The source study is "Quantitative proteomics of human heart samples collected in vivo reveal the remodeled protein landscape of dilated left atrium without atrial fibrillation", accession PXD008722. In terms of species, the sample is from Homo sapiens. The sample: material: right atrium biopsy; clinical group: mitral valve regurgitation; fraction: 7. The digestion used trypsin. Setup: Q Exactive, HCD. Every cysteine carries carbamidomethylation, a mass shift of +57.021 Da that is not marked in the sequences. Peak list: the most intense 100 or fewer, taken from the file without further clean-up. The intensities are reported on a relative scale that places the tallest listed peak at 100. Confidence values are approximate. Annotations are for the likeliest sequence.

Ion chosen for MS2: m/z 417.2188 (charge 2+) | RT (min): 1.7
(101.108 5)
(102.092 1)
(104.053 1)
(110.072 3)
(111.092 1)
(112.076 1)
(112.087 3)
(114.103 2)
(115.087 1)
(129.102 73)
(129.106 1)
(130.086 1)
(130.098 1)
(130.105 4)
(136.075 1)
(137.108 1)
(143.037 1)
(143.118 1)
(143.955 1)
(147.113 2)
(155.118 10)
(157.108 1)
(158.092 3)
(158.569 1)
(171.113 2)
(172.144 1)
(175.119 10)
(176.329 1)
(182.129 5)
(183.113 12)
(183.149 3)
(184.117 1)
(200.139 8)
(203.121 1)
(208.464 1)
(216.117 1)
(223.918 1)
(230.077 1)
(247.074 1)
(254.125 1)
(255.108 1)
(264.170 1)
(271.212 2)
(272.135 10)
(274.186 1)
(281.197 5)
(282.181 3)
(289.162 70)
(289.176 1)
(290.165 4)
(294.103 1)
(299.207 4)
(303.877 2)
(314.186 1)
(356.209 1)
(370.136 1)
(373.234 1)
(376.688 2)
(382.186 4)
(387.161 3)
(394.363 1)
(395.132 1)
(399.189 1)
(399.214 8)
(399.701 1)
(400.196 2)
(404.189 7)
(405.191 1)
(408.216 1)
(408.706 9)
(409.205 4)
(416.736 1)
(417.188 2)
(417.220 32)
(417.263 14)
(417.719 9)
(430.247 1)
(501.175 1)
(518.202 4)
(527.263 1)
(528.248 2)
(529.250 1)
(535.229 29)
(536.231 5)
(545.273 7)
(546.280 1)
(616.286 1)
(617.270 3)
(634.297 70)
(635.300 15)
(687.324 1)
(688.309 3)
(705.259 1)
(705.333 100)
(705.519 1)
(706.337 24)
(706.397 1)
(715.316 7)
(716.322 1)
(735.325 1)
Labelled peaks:
- y1+ +R, 175.119
- y2+ +N, 289.162
- y3+ +D, 404.189
- y4+ +M, 535.229
- y5+ +V, 634.297
- y6+ +A, 705.333
- b2+ +KA, 200.139
- b3+ +V, 299.207
- b4+ +M, 430.247
- b5+ +D, 545.273
- y1-H2O+, 157.108
- y1-NH3+, 158.092
- y2-NH3+, 272.135
- y3-NH3+, 387.161
- y4-NH3+, 518.202
- y5-H2O+, 616.286
- y5-NH3+, 617.270
- y6-H2O+, 687.324
- y6-NH3+, 688.309
- b2-H2O+, 182.129
- b2-NH3+, 183.113
- b3-H2O+, 281.197
- b3-NH3+, 282.181
- b5-H2O+, 527.263
- b5-NH3+, 528.248
- a1+, 101.108
- a2+, 172.144
- a3+, 271.212
- parent-H2O++, 408.216
- parent-NH3++, 408.706
- parent++, 417.220
- int AV-CO, 143.118
- int AV, 171.113
- int DN, 230.077
- int MD, 247.074
- imm M, 104.053
- imm R-NH3, 112.087
- b2-NH3+ isotope, 184.117
- y2+ isotope, 290.165
- y3+ isotope, 405.191
- parent-NH3++ isotope, 409.205
- parent++ isotope, 417.719
- b5-NH3+ isotope, 529.250
- y4+ isotope, 536.231
- b5+ isotope, 546.280
- y5+ isotope, 635.300
- y6+ isotope, 706.337
ID: KAVMDNR
Confidence: 0.99
Modifications: none; Calculated monoisotopic mass: 832.4225 Da; Bonds covered: 6 of 6; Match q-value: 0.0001; Species: Homo sapiens; Measured neutral mass: 832.423 Da